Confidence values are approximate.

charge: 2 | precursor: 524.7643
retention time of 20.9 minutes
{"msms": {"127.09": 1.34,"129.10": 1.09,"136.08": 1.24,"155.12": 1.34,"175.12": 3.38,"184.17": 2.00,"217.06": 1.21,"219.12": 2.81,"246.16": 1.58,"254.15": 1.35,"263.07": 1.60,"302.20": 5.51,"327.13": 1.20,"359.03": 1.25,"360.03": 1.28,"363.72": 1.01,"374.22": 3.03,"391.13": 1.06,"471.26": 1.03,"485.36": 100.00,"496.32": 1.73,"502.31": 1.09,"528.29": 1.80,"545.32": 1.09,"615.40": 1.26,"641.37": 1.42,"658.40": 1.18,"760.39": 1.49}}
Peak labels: y1 = 175.12 | y2 = 246.16 | y3 = 374.22 | y4 = 545.32 | y5 = 658.40 | b2 = 263.07 | b3 = 391.13 | y4-NH3 = 528.29 | y5-NH3 = 641.37 | b3-CH4SO = 327.13
Top hit: M(+15.99)DQLK(+43.01)QAR, low, 40%
Measured neutral mass: 1047.514 Da

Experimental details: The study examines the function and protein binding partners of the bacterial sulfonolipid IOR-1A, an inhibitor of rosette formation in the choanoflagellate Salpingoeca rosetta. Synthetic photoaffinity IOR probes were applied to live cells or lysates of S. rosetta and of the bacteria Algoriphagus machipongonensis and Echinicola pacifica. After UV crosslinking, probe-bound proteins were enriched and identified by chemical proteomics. Proteins were subjected to digestion with trypsin.